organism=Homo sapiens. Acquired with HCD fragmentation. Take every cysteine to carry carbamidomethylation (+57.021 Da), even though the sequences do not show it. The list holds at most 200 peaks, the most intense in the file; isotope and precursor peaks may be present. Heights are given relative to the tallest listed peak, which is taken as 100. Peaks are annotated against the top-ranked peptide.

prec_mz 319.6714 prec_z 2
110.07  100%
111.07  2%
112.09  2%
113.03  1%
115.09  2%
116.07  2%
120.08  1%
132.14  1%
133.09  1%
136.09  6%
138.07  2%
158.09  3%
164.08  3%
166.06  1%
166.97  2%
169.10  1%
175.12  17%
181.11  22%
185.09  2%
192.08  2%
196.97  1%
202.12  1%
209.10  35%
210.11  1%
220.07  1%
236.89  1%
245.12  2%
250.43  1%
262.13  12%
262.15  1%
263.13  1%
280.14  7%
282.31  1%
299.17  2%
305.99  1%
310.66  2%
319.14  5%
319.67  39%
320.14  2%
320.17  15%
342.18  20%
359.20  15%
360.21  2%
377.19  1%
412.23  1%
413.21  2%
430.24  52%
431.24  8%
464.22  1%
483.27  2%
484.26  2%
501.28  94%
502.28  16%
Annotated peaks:
y1	175.12
y2	262.15
y3	359.20
y4	430.24
y5	501.28
b2	209.10
b3	280.14
b4	377.19
b5	464.22
y1-NH3	158.09
y2-NH3	245.12
y3-NH3	342.18
y4-H2O	412.23
y4-NH3	413.21
y5-H2O	483.27
b3-H2O	262.13
a2	181.11
p-H2O²⁺	310.66
p²⁺	319.67
int AP	169.10
int PS	185.09
immonium H	110.07
immonium R-NH3	112.09
immonium H iso1	111.07
b2 iso1	210.11
b3-H2O iso1	263.13
p²⁺ iso1	320.17
y3 iso1	360.21
y4 iso1	431.24
y5 iso1	502.28
Sequences that fit:
1. HAAPSR, 0.98
Monoisotopic mass: 637.3296 Da